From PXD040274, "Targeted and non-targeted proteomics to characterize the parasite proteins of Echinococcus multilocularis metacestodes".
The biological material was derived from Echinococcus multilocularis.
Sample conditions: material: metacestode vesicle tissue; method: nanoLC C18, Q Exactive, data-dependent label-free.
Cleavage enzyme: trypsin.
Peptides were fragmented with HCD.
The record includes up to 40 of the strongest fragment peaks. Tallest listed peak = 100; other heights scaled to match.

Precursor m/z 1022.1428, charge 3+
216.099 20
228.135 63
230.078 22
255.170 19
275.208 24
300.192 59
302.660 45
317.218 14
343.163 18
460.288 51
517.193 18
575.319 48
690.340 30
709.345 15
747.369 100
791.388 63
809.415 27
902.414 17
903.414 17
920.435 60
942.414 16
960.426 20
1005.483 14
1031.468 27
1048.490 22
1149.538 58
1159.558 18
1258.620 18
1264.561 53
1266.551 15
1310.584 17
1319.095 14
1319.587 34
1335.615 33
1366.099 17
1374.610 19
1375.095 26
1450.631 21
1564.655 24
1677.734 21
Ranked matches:
#1 SLVQSGDTEKNVELNDADTQETDDNAKK (secure, 99%)
Mods: none
Elemental formula: C123H202N36O55
Monoisotopic mass: 3063.4116 Da
Error: -1.6 ppm
Matched intensity: 73%
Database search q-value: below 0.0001
Protein: Oxalate:formate antiporter (A0A068Y8J1)
Organism: Echinococcus multilocularis
Annotated peaks:
275.208: y2
460.288: y4
575.319: y5
690.340: y6
791.388: y7
920.435: y8
1048.490: y9
1149.538: y10
1264.561: y11
1335.615: y12
1450.631: y13
1564.655: y14
1677.734: y15
1319.095: y24(2+)
300.192: b3
1159.558: b11
1258.620: b12
902.414: y8-H2O
903.414: y8-NH3
1031.468: y9-NH3
1266.551: y23-H2O(2+)
1310.584: y24-NH3(2+)
1374.610: y25-NH3(2+)
216.099: QS internal
228.135: VQ internal
230.078: ND internal
343.163: NVE internal
1319.587: y24(2+) isotope